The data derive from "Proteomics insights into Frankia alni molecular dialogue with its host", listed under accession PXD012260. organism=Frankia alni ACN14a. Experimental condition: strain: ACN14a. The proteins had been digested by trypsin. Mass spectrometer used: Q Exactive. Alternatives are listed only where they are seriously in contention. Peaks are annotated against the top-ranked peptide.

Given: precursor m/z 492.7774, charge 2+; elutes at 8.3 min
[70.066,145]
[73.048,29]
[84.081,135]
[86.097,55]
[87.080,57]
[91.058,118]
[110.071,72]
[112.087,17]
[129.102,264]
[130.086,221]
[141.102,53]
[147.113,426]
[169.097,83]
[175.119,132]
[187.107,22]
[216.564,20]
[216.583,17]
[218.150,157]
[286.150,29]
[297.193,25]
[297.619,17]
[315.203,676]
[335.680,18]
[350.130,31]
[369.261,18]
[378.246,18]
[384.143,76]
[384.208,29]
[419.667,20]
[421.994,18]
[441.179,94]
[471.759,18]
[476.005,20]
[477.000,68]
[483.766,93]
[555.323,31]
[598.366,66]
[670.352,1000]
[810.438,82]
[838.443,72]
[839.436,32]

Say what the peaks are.
m/z 147.113: y(1) +K
m/z 218.150: y(2) +A
m/z 315.203: y(3) +P
m/z 369.261: b(3) +IVR
m/z 555.323: b(5) +GE
m/z 670.352: b(6) +D
m/z 335.680: b(6)(2+)
m/z 384.208: b(7)(2+) +P
m/z 838.443: b(8) +A
m/z 129.102: y(1)-H2O
m/z 130.086: y(1)-NH3
m/z 297.193: y(3)-H2O
m/z 141.102: internal PA-CO
m/z 169.097: internal PA
m/z 70.066: immonium P
m/z 84.081: immonium K-NH3
m/z 86.097: immonium L/I
m/z 112.087: immonium R-NH3

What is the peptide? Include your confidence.
IVRGEDPAK - very strong, 99%

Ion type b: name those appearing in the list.
b3, b5, b6, b7 and b8.

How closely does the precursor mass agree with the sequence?
Against the calculated m/z of 492.7773, the error is +0.3 ppm.